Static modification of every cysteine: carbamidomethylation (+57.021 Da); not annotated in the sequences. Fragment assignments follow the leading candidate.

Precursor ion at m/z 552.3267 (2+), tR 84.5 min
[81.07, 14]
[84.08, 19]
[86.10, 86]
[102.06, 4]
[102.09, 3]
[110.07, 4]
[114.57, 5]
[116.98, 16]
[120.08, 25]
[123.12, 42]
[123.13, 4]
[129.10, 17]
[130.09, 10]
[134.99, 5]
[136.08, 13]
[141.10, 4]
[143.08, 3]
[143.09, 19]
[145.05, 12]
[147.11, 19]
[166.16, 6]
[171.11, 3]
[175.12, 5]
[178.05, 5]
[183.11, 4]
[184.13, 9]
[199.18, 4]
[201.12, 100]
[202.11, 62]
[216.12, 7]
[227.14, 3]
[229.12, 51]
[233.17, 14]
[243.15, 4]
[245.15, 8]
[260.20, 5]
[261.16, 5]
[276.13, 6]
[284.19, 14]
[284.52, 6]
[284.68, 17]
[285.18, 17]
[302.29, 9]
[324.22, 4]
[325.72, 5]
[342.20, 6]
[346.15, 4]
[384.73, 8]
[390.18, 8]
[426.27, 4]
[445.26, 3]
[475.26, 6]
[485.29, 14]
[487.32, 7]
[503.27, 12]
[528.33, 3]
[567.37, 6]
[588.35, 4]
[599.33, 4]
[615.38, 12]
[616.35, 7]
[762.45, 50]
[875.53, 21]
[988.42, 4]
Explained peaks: 84.08 = imm(K-NH3), 86.10 = imm(L/I), 120.08 = imm(F), 129.10 = y1-H2O, 130.09 = y1-NH3, 147.11 = y1, 201.12 = a2, 229.12 = b2, 233.17 = int IF-CO, 260.20 = y2, 261.16 = int IF, 276.13 = int FQ, 342.20 = b3, 390.18 = int FQN, 487.32 = y4, 615.38 = y5, 762.45 = y6, 875.53 = y7
Candidates:
1. DLIFQNLIK (very high)
Matched intensity: 52%; Backbone bonds with an ion: 6 of 8; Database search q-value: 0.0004; From protein: 50S ribosomal protein L5, chloroplastic (rpl5, D1J740); Residues: 18-26; Organism: Ectocarpus siliculosus; Neutral mass: 1102.639 Da; Residues whose order the peaks leave open: D1-L2, N6-L7

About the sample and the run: The sample was prepared from Ectocarpus siliculosus. Enzymatic digestion was performed using trypsin. Spectra were recorded on Q Exactive HF-X using HCD fragmentation.